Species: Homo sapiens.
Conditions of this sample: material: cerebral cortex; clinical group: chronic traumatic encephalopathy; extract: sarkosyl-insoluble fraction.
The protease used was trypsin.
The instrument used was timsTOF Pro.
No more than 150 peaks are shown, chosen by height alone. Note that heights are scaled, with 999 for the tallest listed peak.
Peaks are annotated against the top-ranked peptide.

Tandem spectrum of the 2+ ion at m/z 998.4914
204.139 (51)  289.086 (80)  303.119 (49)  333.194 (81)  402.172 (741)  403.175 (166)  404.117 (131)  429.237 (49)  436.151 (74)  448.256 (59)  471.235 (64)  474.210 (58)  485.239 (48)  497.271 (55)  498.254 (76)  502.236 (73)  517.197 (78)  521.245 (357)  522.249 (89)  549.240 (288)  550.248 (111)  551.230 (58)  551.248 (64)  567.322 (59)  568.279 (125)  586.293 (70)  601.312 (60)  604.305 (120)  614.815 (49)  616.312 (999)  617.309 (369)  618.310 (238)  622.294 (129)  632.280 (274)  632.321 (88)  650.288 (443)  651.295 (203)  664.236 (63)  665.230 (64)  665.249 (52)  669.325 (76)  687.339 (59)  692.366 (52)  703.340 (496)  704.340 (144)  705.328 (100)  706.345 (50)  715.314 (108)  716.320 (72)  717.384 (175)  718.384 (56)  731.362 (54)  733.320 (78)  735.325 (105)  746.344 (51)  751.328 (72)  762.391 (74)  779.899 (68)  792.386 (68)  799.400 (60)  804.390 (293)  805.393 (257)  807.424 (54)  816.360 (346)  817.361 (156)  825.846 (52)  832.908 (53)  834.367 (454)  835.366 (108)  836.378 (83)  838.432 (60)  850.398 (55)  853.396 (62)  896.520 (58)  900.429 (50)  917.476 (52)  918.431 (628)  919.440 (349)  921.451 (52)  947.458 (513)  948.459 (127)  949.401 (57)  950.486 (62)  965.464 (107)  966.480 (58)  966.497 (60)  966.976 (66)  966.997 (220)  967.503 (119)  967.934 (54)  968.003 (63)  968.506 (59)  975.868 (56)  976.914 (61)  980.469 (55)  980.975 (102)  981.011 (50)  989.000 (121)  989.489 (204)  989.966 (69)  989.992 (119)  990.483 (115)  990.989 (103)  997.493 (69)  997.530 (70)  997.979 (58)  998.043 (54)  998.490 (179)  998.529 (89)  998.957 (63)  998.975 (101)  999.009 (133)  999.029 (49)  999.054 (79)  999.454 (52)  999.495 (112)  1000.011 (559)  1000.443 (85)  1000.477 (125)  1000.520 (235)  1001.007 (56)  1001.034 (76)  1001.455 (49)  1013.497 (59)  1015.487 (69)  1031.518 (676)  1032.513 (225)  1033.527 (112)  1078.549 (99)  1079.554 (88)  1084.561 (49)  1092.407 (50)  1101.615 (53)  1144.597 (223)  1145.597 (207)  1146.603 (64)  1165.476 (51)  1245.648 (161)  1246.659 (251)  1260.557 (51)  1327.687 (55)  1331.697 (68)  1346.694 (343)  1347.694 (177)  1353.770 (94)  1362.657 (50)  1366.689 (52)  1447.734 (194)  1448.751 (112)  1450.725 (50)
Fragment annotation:
  333.194 y2
  402.172 b3
  403.175 b3 iso1
  502.236 y4-NH3
  521.245 a4
  522.249 a4 iso1
  549.240 b4
  550.248 b4 iso1
  551.248 b4 iso2
  614.815 y11-NH3++
  616.312 y5
  622.294 a5
  632.280 b5-H2O
  650.288 b5
  651.295 b5 iso1
  703.340 y6
  704.340 y6 iso1
  733.320 b6-H2O
  751.328 b6
  804.390 y7
  805.393 y7 iso1
  834.367 b7-H2O
  835.366 b7-H2O iso1
  900.429 y8-H2O
  918.431 y8
  919.440 y8 iso1
  947.458 b8-H2O
  948.459 b8-H2O iso1
  965.464 b8
  989.489 parent-H2O++
  989.966 parent-NH3++
  989.992 parent-H2O++ iso1
  998.490 parent++
  1013.497 y9-H2O
  1031.518 y9
  1032.513 y9 iso1
  1078.549 b9
  1079.554 b9 iso1
  1144.597 y10
  1145.597 y10 iso1
  1146.603 y10 iso2
  1245.648 y11
  1346.694 y12
  1347.694 y12 iso1
  1362.657 b12-H2O
  1447.734 y13
Peptide: (fo)-IMEFTTTLLNTSPEGWK, probability 0.85; alternatively other, probability 0.15
Elemental formula: C90H138N20O29S; Mass error: +1.2 ppm; Bonds covered: 11 of 16; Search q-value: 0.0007; From protein: DNA-dependent protein kinase catalytic subunit (PRKDC, P78527); Position in protein: 1341-1357; Observed mass: 1994.968 Da; Order not fixed by the main ion series: I1-E3, P13-G15, W16-K17